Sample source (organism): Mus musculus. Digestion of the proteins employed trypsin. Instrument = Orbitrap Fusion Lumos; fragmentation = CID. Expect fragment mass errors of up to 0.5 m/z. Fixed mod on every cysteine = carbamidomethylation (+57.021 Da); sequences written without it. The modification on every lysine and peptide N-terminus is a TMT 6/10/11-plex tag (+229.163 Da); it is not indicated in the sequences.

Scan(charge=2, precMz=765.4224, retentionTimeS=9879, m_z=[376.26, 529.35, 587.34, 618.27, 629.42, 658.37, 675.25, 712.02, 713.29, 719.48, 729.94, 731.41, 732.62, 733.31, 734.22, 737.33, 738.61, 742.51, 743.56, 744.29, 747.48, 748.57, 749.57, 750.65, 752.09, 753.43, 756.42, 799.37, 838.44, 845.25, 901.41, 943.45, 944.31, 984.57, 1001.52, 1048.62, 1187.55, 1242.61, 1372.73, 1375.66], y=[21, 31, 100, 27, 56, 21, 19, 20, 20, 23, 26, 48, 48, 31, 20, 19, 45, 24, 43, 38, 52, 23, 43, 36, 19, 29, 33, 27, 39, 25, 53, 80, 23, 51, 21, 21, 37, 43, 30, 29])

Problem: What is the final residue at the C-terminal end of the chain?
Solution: Arginine [R].

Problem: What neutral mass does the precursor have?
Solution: With 1.00728 as the proton mass, (m/z − 1.00728) × 2 = 1528.830 Da.

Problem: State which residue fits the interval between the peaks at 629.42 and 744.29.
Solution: A difference of 114.87 is observed; it matches aspartate (D), residue mass 115.03.

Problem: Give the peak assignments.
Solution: 629.42 (y5), 744.29 (y6 +D), 1001.52 (y8 +EQ), 529.35 (b3 +DAL), 658.37 (b4 +E), 901.41 (b6 +QD), 1242.61 (b9 +VLE), 756.42 (p-H2O^2)

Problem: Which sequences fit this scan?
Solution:
- DALEQDVLELR: secure

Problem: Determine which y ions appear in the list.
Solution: y5, y6 and y8.

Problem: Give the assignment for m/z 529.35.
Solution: m/z 529.35 is assigned as b3, that is, the first 3 residues (DAL), charge 1+.

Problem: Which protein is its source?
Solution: Progesterone immunomodulatory binding factor 1 (Pibf1, E9Q6K3), residues 272 to 282.